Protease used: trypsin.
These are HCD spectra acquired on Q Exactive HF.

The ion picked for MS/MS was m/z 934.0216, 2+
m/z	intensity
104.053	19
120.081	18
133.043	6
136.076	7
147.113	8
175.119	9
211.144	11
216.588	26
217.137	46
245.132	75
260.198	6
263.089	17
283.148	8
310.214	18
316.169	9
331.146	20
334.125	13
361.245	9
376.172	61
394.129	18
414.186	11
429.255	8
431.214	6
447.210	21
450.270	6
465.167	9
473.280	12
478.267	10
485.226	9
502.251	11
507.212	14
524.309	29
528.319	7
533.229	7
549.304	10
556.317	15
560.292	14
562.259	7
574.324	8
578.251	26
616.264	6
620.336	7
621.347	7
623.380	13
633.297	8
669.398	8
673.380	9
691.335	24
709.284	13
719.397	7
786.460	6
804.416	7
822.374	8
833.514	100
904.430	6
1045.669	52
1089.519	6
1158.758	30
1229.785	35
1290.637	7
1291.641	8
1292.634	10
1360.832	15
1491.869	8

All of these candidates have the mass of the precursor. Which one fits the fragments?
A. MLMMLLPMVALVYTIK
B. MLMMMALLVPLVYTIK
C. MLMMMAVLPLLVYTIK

B

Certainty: secure
Peak annotations:
  104.053 immonium M
  136.076 immonium Y
  147.113 y1
  211.144 int PL
  217.137 a2
  245.132 b2
  260.198 y2
  263.089 int MM
  310.214 int LVP
  316.169 int MAL
  334.125 int MMA
  361.245 y3
  376.172 b3
  394.129 int MMM
  429.255 int MALL
  447.210 int MMAL
  465.167 int MMMA
  473.280 int PLVY
  507.212 b4
  524.309 y4
  574.324 int PLVYT
  623.380 y5
  709.284 b6
  822.374 b7
  833.514 y7
  1045.669 y9
  1158.758 y10
  1229.785 y11
  1360.832 y12
  1491.869 y13